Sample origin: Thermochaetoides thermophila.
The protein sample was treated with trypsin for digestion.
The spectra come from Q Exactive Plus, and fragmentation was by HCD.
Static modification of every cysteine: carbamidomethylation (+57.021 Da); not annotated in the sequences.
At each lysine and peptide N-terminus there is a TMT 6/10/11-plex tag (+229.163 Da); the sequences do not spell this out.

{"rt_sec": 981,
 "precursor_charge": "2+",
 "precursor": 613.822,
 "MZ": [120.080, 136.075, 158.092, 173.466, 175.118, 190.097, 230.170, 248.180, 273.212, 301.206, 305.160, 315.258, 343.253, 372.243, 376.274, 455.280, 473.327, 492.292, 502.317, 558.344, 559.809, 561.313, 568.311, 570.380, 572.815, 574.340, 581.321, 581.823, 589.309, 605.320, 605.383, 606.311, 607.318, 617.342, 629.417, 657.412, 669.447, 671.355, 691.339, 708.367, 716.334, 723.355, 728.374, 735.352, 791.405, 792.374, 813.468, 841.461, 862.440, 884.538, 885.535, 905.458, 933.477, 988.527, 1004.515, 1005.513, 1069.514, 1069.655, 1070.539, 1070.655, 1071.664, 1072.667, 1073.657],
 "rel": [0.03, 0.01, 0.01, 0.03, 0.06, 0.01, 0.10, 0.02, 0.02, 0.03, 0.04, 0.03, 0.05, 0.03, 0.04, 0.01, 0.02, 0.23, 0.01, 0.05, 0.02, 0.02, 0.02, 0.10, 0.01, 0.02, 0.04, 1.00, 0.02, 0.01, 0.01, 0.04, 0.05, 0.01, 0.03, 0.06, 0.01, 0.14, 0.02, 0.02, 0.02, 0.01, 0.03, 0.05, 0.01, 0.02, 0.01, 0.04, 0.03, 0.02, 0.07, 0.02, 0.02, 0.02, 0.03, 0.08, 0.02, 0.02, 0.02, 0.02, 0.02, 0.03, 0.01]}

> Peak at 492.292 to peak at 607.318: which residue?
A residue mass of 115.027, that of asparagine (N) with deamidation, matches the observed gap of 115.026.

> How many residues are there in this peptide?
9 residues in total.

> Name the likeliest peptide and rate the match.
AAM[Oxidation]TN[Deamidated]GIFR
Reliability: 99%

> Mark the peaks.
[(581.823, "parent-64(2+)"), (492.292, "y4"), (671.355, "b5-64"), (230.170, "whole tag"), (175.118, "y1"), (607.318, "y5"), (735.352, "b5"), (305.160, "y2-17"), (841.461, "b7-64"), (301.206, "b1"), (862.440, "y8-64"), (728.374, "b6-64"), (372.243, "b2"), (120.080, "imm(F)"), (792.374, "b6"), (905.458, "b7"), (691.339, "y6-17"), (273.212, "a1"), (988.527, "b8-64"), (708.367, "y6"), (455.280, "b3-64"), (158.092, "y1-17"), (791.405, "y7-64")]

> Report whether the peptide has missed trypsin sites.
The peptide contains none.

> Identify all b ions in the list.
b1, b2, b5, b6 and b7.